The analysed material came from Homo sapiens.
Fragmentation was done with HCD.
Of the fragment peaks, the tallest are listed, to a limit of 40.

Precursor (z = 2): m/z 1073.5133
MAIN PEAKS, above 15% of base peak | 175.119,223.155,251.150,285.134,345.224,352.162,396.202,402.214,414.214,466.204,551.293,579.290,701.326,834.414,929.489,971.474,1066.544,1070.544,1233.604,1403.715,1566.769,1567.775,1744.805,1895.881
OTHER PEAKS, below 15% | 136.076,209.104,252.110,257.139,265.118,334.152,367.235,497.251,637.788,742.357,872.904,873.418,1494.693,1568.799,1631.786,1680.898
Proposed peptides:
#1 HLYTADMFTHGIQSAAHFV [very likely]
Modified residues: none; Molecular formula: C98H140N26O27S; Error: +0.9 ppm; Intensity explained: 54%; Bonds covered: 8 of 18; Protein's organism: Homo sapiens; Neutral mass: 2145.012 Da; Order not fixed by the main ion series: H1-L2, A5-D6, M7-T9, I12-A16, H17-V19
Explained peaks: 136.076 Imm-Y; 209.104 internal AH; 223.155 a2; 251.150 b2; 257.139 internal HF-CO; 265.118 internal YT; 285.134 internal HF; 396.202 b3-H2O; 402.214 y3; 414.214 b3; 497.251 b4-H2O; 637.788 b11++; 701.326 b6; 742.357 y7-NH3; 872.904 b16++; 929.489 y9; 1066.544 y10; 1631.786 y15; 1744.805 b16; 1895.881 y17
Another precursor seems to contribute: DVHNIYGLYVHMATADGLR, charge 2, m/z 1073.03; its peaks: 175.119 y1; 345.224 y3; 352.162 b3; 466.204 b4; 579.290 b5; 834.414 y8; 971.474 y9; 1070.544 y10; 1233.604 y11; 1403.715 y13; 1566.769 y14